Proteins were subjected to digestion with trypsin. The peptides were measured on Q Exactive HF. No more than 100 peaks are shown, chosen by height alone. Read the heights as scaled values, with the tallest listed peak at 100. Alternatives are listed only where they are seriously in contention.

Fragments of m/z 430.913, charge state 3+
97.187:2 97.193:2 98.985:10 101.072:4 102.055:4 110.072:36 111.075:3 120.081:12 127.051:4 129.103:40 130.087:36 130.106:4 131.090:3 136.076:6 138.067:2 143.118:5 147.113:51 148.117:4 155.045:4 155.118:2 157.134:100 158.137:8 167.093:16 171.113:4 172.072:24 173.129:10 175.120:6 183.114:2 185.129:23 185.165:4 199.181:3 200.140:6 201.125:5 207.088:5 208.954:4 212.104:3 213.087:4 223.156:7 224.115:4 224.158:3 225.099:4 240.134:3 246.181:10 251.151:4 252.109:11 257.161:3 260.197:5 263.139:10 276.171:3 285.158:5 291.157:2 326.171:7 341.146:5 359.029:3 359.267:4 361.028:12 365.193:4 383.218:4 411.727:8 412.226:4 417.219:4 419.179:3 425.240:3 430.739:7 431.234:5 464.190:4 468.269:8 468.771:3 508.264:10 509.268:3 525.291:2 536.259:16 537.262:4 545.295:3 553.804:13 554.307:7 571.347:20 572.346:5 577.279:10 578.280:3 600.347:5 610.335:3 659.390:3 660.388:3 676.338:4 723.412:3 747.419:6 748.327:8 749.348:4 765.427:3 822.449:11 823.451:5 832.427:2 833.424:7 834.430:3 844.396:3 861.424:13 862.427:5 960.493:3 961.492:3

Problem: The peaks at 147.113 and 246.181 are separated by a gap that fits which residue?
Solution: Difference 99.068, in line with valine (V) (residue mass 99.068).

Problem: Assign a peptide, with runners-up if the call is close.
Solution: ALGNIGH[Carbamidomethyl]PDIVK
Conf.: probable, 90%

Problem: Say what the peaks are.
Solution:
- immonium H, 110.07
- immonium H M+1, 111.08
- y1-18, 129.10
- y1-17, 130.09
- y1-18 M+1, 130.11
- y1-17 M+1, 131.09
- LG-28 internal, 143.12
- y1, 147.11
- y1 M+1, 148.12
- a2, 157.13
- a2 M+1, 158.14
- LG internal, 171.11
- GN internal, 172.07
- b2, 185.13
- PD internal, 213.09
- GH[Carbamidomethyl]-28 internal, 224.12
- y2, 246.18
- GH[Carbamidomethyl] internal, 252.11
- LGN internal, 285.16
- PDI internal, 326.17
- y3, 359.27
- IGH[Carbamidomethyl] internal, 365.19
- y6^2, 383.22
- y7^2, 411.73
- y7^2 M+1, 412.23
- parent-17^3, 425.24
- GH[Carbamidomethyl]PD internal, 464.19
- y8^2, 468.27
- y8^2 M+1, 468.77
- y9^2, 525.29
- y10-17^2, 545.30
- y10^2, 553.80
- y10^2 M+1, 554.31
- y5, 571.35
- y5 M+1, 572.35
- y6-18, 747.42
- y6, 765.43
- y7, 822.45
- y7 M+1, 823.45

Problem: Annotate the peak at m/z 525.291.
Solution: The signal at m/z 525.291 is annotated y9^2: the last 9 residues (NIGHPDIVK), charge 2+.

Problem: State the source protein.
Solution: Vitellogenin A (VgA, A0A1L5LBJ0, Locusta migratoria), residues 132 to 143.

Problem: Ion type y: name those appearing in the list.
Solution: y1, y2, y3, y5, y6, y7, y8, y9 and y10.

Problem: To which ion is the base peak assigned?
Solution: m/z 157.134 is labelled a2, which refers to the first 2 residues (AL), charge 1+, minus CO.